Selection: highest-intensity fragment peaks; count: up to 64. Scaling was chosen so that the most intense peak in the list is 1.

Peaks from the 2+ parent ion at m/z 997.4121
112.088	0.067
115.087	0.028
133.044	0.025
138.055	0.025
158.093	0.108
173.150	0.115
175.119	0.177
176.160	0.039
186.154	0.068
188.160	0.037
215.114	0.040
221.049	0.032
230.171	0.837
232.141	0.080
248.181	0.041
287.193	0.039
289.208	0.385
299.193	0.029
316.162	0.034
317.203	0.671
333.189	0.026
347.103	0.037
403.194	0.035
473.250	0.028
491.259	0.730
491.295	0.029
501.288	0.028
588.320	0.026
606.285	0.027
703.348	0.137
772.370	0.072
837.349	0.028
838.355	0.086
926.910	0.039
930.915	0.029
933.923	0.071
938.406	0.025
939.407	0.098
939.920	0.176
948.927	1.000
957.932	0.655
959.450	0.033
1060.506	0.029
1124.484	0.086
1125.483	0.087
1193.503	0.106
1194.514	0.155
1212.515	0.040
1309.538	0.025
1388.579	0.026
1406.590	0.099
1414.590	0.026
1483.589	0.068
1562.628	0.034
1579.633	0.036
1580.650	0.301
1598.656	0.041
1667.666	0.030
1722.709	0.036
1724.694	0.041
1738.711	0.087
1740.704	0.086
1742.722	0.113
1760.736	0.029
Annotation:
- tag ion, 230.171
- y5, 491.259
- b1, 317.203
- a1, 289.208
- y1, 175.119
- y11-H3PO4 isotope, 1194.514
- b5, 703.348
- y1-NH3, 158.093
- y11-H3PO4, 1193.503
- y10 isotope, 1125.483
- y10, 1124.484
- y2, 232.141
- b6-H3PO4, 772.370
- imm. R-NH3, 112.088
- y2-NH3, 215.114
- int(C[Carbamidomethyl]AD), 347.103
- y4-NH3, 403.194
- y3-NH3, 316.162
- y5-H2O, 473.250
- b3, 501.288
- y8, 837.349
- y6, 606.285
- y3, 333.189
- b4, 588.320
- imm. C(cam), 133.044
- y9, 938.406
Top candidate: [TMT6plex]-SPSSDS[Phospho]WTC[Carbamidomethyl]ADASTGR
Est. probability: 0.99
Not ruled out: none found
Chemical formula: C74[13C]4H122N22[15N]O34PS | Monoisotopic mass: 1992.8087 Da | Mass error: +0.5 ppm | Matched intensity: 52% | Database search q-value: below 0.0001 | Neutral mass: 1992.810 Da

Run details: The sample was prepared from Mus musculus. Sample details: method: TMT labelled, phosphopeptide enrichment, LC-MS/MS. Proteolytic enzyme: trypsin. MS2 fragmentation method: HCD.